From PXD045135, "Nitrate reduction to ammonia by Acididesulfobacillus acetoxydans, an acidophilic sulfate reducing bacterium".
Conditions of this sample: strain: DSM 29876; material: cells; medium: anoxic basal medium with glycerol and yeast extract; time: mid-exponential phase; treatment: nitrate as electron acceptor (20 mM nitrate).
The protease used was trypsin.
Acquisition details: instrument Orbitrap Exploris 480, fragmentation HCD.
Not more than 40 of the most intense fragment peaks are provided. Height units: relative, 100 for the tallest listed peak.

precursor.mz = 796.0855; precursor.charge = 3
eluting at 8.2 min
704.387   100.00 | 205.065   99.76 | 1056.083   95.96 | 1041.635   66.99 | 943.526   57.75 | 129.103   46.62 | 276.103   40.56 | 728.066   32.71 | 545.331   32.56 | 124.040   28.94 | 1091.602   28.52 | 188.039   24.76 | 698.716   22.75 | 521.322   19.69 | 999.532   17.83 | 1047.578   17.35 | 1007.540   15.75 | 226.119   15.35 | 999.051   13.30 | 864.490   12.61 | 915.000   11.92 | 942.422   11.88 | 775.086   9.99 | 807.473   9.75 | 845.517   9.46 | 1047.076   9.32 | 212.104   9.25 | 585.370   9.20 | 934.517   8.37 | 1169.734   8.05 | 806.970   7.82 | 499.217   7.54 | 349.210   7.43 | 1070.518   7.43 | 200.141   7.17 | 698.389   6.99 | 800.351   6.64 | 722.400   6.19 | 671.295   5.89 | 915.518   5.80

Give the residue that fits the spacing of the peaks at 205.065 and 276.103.
Observed difference: 71.038. Matching residue: alanine (A). Residue mass: 71.037.

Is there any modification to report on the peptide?
Yes, it is modified: oxidation on M2.

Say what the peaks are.
129.103: y1-H2O; 200.141: internal AK; 205.065: b2; 212.104: b3-CH4SO; 226.119: internal PQ; 276.103: b3; 349.210: y3; 499.217: internal PQGTD; 521.322: y10²⁺; 545.331: y5; 585.370: y11²⁺; 704.387: y21³⁺; 728.066: y22³⁺; 806.970: y16²⁺; 807.473: y16²⁺+i; 845.517: y8; 864.490: y17²⁺; 915.000: y18²⁺; 934.517: y19-H2O²⁺; 943.526: y19²⁺; 999.051: y20-NH3²⁺; 1007.540: y20²⁺; 1041.635: y10; 1047.076: y21-H2O²⁺; 1047.578: y21-NH3²⁺; 1056.083: y21²⁺; 1091.602: y22²⁺; 1169.734: y11

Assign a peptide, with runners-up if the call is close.
1) GM[Oxidation]APQGTDTAEAAKPVTAKPVTTK: 99%